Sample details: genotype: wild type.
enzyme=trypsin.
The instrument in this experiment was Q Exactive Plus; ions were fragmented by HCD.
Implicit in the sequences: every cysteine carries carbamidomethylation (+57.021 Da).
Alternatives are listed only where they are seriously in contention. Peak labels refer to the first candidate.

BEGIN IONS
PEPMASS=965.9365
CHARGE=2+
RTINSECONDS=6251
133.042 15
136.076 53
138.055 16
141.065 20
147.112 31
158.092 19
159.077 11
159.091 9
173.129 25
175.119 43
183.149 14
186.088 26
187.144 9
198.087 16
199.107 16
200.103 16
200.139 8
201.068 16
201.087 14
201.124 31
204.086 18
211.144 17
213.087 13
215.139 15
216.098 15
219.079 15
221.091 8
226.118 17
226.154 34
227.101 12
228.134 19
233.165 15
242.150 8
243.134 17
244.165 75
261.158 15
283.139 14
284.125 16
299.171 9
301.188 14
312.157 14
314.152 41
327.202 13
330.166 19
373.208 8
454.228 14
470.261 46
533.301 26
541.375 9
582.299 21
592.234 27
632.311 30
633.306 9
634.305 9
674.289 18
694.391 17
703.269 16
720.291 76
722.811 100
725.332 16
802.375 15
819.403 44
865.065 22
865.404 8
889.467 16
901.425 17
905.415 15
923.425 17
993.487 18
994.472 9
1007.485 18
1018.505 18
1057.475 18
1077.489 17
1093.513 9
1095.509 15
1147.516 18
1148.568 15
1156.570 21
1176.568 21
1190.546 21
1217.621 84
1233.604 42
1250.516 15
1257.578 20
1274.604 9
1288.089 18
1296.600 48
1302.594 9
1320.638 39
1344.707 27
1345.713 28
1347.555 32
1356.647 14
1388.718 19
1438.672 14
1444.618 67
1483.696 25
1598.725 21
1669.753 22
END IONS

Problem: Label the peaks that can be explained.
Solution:
m/z 175.12: y1
m/z 533.30: y5
m/z 889.47: y9
m/z 1018.51: y10
m/z 1176.57: y12
m/z 1233.60: y13
m/z 1320.64: y14
m/z 1483.70: y15
m/z 1598.73: y16
m/z 186.09: b2
m/z 158.09: a2
m/z 136.08: imm Y

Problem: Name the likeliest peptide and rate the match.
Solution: NAFDYSGGTEAAVDLTSGR
Match confidence: highly likely, 90%

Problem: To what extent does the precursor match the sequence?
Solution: We calculate m/z 965.9425, so the error is -6.2 ppm.